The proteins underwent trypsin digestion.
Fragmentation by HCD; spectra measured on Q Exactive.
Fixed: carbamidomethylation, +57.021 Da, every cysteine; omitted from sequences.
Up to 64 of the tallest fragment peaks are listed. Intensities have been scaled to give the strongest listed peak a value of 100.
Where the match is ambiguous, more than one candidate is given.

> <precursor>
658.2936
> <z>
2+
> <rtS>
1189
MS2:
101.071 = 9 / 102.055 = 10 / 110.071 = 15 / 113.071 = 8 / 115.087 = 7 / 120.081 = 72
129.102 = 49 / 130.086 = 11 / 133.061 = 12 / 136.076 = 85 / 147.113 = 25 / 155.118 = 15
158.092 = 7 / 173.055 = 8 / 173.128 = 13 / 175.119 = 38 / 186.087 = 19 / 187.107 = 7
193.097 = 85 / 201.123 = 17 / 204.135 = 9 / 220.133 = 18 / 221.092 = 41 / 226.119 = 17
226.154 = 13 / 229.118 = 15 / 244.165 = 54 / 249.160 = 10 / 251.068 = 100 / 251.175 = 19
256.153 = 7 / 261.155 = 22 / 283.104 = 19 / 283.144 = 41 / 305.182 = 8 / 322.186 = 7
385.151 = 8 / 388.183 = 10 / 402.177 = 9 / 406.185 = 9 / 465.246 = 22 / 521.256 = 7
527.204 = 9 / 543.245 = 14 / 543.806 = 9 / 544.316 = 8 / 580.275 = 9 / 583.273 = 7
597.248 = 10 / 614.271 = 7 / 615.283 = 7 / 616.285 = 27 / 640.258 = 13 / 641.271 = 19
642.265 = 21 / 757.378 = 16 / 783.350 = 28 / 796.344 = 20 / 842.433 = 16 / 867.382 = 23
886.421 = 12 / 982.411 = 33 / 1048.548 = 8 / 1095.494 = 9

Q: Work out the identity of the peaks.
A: 147.113 [y1 +K]; 261.155 [y2 +N]; 465.246 [y4 +GF]; 580.275 [y5 +D]; 796.344 [y7 +SE]; 867.382 [y8 +A]; 982.411 [y9 +D]; 1095.494 [y10 +I]; 221.092 [b2 +GY]; 129.102 [y1-H2O]; 130.086 [y1-NH3]; 193.097 [a2]; 102.055 [imm. E]; 120.081 [imm. F]; 136.076 [imm. Y]

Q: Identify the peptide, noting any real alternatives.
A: GYIDASEDGFNK
Assignment confidence: 99%
Competing matches: nothing close

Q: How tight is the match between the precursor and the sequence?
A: Error in ppm: -0.1 (calculated m/z 658.2937).

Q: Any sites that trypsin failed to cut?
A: Zero missed sites.

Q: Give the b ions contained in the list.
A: b2.